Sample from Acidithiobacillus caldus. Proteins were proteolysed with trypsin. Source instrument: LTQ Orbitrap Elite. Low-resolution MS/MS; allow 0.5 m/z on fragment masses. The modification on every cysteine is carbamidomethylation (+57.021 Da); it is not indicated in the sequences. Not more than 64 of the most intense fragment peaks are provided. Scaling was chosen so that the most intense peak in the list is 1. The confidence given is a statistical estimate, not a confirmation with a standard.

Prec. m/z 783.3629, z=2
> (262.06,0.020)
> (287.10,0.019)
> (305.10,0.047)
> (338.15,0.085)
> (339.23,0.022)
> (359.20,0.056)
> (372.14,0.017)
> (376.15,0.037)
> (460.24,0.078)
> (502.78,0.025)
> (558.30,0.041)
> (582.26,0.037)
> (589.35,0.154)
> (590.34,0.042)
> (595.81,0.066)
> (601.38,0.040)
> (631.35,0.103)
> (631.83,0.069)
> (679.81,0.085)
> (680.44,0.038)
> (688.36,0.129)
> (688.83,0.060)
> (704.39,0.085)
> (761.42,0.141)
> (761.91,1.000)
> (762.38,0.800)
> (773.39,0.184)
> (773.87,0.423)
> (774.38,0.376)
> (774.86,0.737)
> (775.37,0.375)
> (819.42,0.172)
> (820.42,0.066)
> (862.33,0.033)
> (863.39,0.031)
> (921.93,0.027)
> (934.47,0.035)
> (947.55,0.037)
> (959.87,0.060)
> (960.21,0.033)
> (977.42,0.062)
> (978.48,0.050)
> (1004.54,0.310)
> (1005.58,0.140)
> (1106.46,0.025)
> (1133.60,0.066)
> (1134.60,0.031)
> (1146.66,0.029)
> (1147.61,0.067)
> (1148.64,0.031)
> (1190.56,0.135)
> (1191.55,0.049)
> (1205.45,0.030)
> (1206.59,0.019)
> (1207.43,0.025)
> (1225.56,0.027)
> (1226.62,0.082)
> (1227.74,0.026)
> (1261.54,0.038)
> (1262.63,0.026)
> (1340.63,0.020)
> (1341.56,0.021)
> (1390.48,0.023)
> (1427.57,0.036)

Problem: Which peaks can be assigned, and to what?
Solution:
b2-H2O	287.10
b2	305.10
b3	376.15
y4	460.24
y9^2	502.78
y5	589.35
y5 isotope	590.34
b6-H2O	601.38
y12^2	631.35
y13-H2O^2 or y13-NH3^2	679.81
y13^2	688.36
y6	704.39
precursor-H2O^2	774.86
y7	819.42
y7 isotope	820.42
b8	862.33
y8	947.55
b9	977.42
y9	1004.54
y9 isotope	1005.58
b10	1106.46
y10	1133.60
y10 isotope	1134.60
y11	1190.56
y11 isotope	1191.55
b11	1207.43
y12	1261.54
y12 isotope	1262.63

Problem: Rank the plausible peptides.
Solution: [Carbamyl]-FNAGEGKDDETLAR
Estimated probability: 85%
Other candidates: none of these (prob. 15%)

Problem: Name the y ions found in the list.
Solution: y4, y5, y6, y7, y8, y9, y10, y11, y12 and y13.